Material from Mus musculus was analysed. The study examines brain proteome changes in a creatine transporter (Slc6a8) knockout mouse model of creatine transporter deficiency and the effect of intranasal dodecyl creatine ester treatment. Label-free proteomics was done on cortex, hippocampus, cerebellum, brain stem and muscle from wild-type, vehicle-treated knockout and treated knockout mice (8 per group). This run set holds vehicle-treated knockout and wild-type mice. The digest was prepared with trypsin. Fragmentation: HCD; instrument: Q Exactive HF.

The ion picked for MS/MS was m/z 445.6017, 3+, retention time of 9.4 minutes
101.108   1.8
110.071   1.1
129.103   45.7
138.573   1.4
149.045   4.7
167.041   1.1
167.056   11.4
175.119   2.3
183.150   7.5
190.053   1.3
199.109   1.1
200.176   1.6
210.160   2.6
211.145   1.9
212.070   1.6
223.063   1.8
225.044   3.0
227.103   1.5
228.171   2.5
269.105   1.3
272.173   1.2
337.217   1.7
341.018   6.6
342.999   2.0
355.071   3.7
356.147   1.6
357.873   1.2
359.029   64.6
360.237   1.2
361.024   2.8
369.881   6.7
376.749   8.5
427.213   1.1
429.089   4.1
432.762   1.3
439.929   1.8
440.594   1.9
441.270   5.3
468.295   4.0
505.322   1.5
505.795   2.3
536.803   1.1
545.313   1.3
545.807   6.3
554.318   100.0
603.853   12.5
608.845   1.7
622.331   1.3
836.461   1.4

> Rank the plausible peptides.
- KVPEEKRPVPR	99%

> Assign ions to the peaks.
[(101.11, "a(1)"), (175.12, "y(1)"), (199.11, "internal-PE-CO"), (200.18, "a(2)"), (210.16, "b(2)-H2O"), (211.15, "b(2)-NH3"), (227.10, "internal-PE"), (228.17, "b(2)"), (272.17, "y(2)"), (356.15, "internal-PEE"), (369.88, "y(9)+++"), (376.75, "y(6)++"), (439.93, "parent-NH3+++"), (441.27, "y(7)++"), (468.30, "y(4)"), (505.80, "y(8)++"), (545.31, "y(9)-H2O++"), (545.81, "y(9)-NH3++"), (554.32, "y(9)++"), (603.85, "y(10)++")]